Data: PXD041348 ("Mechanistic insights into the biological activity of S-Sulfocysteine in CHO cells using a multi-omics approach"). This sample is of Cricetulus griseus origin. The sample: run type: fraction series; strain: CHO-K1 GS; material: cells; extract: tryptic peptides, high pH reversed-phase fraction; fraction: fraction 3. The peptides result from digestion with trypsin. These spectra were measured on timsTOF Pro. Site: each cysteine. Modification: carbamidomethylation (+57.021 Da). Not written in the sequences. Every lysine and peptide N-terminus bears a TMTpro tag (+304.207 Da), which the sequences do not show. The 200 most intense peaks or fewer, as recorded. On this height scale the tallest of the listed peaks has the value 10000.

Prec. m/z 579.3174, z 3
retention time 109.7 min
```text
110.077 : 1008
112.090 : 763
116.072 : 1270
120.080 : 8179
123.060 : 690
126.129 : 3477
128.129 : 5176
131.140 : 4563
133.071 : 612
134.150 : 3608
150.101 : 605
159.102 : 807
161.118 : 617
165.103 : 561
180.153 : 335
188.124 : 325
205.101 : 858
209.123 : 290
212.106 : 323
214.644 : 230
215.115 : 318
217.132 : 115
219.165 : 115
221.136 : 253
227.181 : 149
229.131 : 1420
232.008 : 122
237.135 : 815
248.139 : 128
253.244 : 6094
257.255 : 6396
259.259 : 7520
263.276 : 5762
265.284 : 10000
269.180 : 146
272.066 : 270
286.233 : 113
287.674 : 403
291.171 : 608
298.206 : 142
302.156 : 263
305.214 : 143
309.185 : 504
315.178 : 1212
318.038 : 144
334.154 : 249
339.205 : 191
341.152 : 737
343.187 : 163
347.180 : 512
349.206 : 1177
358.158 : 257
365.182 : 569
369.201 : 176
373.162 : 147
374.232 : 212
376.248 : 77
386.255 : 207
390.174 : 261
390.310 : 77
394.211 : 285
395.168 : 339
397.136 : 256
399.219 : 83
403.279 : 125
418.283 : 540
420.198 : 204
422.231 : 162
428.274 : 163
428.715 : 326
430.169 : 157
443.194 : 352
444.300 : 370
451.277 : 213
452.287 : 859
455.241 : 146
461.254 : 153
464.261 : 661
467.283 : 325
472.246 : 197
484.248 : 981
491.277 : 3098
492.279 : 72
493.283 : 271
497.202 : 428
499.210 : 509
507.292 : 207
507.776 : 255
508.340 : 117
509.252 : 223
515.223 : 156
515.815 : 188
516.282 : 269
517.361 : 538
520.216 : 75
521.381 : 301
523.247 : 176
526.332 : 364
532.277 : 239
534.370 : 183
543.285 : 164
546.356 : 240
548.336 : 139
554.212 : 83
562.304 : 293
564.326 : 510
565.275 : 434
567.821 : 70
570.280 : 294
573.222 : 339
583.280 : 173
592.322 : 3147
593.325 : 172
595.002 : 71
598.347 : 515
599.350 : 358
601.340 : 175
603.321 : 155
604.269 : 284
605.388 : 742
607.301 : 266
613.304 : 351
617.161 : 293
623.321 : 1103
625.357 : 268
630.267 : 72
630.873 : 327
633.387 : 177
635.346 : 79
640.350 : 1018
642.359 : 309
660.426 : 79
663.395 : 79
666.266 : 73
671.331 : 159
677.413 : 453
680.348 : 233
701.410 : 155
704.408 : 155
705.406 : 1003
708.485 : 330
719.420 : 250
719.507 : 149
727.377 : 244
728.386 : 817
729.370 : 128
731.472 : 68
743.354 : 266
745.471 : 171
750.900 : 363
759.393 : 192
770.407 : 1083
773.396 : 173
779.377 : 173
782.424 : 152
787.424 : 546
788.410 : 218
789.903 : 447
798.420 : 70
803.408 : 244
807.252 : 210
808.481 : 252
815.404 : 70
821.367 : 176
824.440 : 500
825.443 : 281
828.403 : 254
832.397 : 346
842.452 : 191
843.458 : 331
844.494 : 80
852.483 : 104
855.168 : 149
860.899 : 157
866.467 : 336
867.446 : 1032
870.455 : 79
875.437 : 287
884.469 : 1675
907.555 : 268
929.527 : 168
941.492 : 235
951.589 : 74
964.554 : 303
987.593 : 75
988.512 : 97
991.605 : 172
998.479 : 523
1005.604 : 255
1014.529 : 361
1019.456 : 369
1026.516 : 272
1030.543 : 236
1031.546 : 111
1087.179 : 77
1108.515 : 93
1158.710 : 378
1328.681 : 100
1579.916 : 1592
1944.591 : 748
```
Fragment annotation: 120.080 [immonium F], 126.129 [reporter], 128.129 [reporter], 131.140 [reporter], 134.150 [reporter], 305.214 [tag ion], 376.248 [b1], 394.211 [y6 2+], 428.274 [y3], 491.277 [b2], 492.279 [b2 isotope], 564.326 [a3], 592.322 [b3], 593.325 [b3 isotope], 613.304 [int. PFPDR], 623.321 [y5-NH3], 640.350 [y5], 677.413 [a4], 705.406 [b4], 787.424 [y6], 852.483 [b5], 866.467 [y7-H2O], 867.446 [y7-NH3], 884.469 [y7]
Peptide: ADTIFPFPDRPR (0.99)
Monoisotopic mass: 1734.9378 Da
Intensity explained: 31%
Bond coverage: 8 of 11
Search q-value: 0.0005
From protein: Cytoplasmic polyadenylation element binding protein 4 (Cpeb4, A0A8C2QMP1)
Order not fixed by the main ion series: P8-D9, R10-R12